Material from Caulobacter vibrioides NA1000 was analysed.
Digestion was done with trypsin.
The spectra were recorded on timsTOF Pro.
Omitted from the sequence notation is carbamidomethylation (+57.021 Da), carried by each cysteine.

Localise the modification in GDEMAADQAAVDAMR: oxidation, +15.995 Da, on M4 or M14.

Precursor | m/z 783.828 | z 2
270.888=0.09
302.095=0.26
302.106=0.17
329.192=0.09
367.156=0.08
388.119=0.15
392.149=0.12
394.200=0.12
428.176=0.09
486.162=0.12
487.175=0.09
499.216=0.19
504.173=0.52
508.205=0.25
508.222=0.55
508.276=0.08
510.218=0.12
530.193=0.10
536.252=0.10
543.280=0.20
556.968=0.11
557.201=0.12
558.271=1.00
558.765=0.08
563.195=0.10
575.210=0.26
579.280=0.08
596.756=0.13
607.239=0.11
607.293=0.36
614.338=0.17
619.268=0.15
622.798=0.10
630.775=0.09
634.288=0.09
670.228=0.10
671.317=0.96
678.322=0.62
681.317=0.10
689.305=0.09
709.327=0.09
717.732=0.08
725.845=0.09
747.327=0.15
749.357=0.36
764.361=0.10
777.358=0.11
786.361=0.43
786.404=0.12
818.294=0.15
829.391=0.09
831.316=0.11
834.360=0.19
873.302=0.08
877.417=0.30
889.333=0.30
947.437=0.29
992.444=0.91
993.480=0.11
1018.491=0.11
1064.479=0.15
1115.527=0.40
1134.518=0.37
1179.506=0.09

The site turns out to be M14: GDEMAADQAAVDAM[+15.9949]R. A modification at M14 accounts for y4 at 508.222, y6 at 678.322 and y9 at 992.444, whereas one at M4 does not.

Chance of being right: 99%
Explained peaks:
m/z 302.095: b3
m/z 329.192: y3-CH4SO
m/z 486.162: b5-H2O
m/z 504.173: b5
m/z 508.222: y4
m/z 557.201: b6-H2O
m/z 558.765: y11-H2O^2
m/z 575.210: b6
m/z 607.293: y5
m/z 678.322: y6
m/z 749.357: y7
m/z 818.294: b8
m/z 877.417: y8
m/z 889.333: b9
m/z 992.444: y9
m/z 1134.518: y11